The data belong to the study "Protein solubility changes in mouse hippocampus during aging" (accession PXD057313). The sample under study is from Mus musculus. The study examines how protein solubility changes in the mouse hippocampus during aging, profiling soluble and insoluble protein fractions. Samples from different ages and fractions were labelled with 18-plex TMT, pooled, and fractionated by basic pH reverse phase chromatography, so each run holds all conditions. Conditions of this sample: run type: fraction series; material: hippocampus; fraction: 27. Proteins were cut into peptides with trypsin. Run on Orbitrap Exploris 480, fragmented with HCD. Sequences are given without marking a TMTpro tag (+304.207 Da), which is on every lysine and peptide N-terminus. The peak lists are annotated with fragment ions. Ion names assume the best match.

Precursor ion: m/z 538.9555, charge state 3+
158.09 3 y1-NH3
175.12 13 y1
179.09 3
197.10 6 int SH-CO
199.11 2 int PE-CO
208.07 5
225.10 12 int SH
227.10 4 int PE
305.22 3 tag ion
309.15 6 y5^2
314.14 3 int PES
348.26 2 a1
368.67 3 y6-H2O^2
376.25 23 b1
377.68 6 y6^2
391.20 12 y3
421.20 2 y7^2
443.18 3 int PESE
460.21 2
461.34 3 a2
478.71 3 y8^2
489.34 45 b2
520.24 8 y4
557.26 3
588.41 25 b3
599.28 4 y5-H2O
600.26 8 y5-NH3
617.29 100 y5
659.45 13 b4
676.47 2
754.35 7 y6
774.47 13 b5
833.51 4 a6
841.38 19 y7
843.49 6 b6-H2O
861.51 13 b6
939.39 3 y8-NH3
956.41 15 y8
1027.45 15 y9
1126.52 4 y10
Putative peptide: ALVADSHPESER
Match probability: 99%
Calculated monoisotopic mass: 1613.8334 Da
Precursor mass error: +7.0 ppm
Intensity explained: 97%
Backbone bonds with an ion: 10 of 11
From protein: Spectrin beta chain, non-erythrocytic 1 (Sptbn1, Q62261)
Location: 1657-1668
Organism: Mus musculus
Neutral mass: 1613.845 Da